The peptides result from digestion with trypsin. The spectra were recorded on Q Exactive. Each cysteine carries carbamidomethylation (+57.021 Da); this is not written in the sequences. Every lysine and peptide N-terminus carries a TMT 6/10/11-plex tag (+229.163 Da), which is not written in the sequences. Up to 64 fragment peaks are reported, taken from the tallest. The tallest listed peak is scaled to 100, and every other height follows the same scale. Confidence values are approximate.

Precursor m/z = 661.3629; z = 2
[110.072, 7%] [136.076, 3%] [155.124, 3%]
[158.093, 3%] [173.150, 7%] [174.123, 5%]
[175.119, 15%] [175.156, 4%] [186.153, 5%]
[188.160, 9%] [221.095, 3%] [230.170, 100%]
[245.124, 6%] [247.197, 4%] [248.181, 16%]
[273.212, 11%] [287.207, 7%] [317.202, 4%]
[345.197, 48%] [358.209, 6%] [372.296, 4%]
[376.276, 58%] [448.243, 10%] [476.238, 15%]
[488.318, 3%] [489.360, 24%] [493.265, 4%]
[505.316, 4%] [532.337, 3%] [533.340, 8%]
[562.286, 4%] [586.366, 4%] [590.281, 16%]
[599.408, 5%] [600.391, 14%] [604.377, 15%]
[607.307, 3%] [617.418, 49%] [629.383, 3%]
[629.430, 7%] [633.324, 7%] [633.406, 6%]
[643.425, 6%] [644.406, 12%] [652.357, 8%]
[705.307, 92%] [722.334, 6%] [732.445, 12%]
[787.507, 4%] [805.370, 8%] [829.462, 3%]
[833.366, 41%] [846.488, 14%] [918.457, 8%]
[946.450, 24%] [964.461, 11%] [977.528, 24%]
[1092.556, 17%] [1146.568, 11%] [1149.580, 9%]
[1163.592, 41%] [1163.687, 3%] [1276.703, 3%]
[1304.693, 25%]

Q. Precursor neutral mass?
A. In daltons, 1320.711, from (m/z − 1.00728) × 2.

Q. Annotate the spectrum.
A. 376.276 is y1+, 489.360 is y2+, 617.418 is y3+, 732.445 is y4+, 846.488 is y5+, 977.528 is y6+, 345.197 is b1+, 476.238 is b2+, 590.281 is b3+, 705.307 is b4+, 833.366 is b5+, 946.450 is b6+, 599.408 is y3-H2O+, 600.391 is y3-NH3+, 358.209 is y4-NH3++, 829.462 is y5-NH3+, 317.202 is a1+, 448.243 is a2+, 562.286 is a3+, 805.370 is a5+, 918.457 is a6+, 652.357 is p-H2O++, 230.170 is tag ion

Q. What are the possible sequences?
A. DMNDQLK
P(correct): 99%

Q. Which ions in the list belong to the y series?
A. y1, y2, y3, y4, y5 and y6.

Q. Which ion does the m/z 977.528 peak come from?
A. The peak at m/z 977.528 is assigned to y6+, which represents the last 6 residues (MNDQLK), charge 1+.